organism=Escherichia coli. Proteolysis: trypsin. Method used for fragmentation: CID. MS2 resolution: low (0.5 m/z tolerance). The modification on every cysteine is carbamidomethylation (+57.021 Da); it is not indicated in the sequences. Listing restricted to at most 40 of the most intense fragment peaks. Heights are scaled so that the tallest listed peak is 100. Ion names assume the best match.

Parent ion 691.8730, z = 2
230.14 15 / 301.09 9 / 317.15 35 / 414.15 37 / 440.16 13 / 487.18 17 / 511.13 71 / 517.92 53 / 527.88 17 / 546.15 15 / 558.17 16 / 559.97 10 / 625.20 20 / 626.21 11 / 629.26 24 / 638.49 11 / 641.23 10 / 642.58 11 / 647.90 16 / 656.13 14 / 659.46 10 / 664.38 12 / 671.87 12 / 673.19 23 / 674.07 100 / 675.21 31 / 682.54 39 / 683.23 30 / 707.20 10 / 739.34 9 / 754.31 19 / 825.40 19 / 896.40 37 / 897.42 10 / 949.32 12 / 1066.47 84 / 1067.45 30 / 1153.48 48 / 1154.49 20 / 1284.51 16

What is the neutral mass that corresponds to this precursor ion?
Taking the proton mass 1.00728 off the m/z and then multiplying by 2 gives 1381.731 Da.

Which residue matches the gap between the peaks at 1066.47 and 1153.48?
The separation is 87.01, consistent with serine (S) at residue mass 87.03.

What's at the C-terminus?
N, asparagine.

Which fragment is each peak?
230.14 → y(2)
317.15 → y(3)
487.18 → y(5)
558.17 → y(6)
629.26 → y(7)
641.23 → b(6)
754.31 → b(7)
825.40 → b(8)
896.40 → b(9)
1066.47 → b(11)
1153.48 → b(12)
682.54 → precursor-H2O^2+
897.42 → b(9) M+1
1067.45 → b(11) M+1
1154.49 → b(12) M+1

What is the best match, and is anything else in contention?
RLDNAALAAGISPN [99%]

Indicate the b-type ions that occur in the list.
b6, b7, b8, b9, b11 and b12.

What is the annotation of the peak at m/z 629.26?
The peak at m/z 629.26 belongs to y(7), i.e. the last 7 residues (AAGISPN), charge 1+.

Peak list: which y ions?
y2, y3, y5, y6 and y7.

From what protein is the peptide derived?
4-alpha-glucanotransferase (malQ, P15977), residues 5 to 18.